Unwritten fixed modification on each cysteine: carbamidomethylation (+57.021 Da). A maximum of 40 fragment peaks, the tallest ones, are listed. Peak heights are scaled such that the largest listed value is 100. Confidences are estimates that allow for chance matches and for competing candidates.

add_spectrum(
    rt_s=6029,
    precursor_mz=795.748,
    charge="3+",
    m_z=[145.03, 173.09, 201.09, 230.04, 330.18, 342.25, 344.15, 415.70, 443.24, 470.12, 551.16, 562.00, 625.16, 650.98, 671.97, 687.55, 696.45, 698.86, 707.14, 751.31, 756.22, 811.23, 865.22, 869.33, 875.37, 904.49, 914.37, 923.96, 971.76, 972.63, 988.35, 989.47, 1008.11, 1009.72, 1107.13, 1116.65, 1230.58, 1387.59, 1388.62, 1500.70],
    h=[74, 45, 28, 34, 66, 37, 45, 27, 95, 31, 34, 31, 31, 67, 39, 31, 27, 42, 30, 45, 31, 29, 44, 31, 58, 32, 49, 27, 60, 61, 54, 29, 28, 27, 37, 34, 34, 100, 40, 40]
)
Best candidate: TAGNVDVDIISAIQLHIDTFDK
Confidence in the match: 0.99
Modifications: none
Monoisotopic mass: 2384.2224 Da
Intensity explained: 59%
Cleavages seen: 13 of 21
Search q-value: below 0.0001
Species: Filifactor alocis
Precursor neutral mass: 2384.222 Da
Residues the ladder does not order: T1-A2, D8-I9, A12-I13, H16-I17, D18-K22
What each peak is:
y5	625.16
y7 +HI	875.37
y8 +L	988.35
y9 +Q	1116.65
y11(2+) +AI	650.98
y12 +S	1387.59
y13 +I	1500.70
y13(2+)	751.31
y15(2+) +DI	865.22
y16(2+) +V	914.37
y17(2+) +D	971.76
y20(2+) +GNV	1107.13
b2 +TA	173.09
b3 +G	230.04
b4 +N	344.15
b5 +V	443.24
b15(2+)	756.22
a2	145.03
y8+i	989.47
y12+i	1388.62

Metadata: This one is from Filifactor alocis. The sample: material: cells; medium: fastidious anaerobe agar; time: 3 days; extract: tryptic digest (PreOmics iST). enzyme=trypsin. Run on Orbitrap Fusion, fragmented with HCD. Fragments were measured at unit resolution, so match them within 0.5 m/z.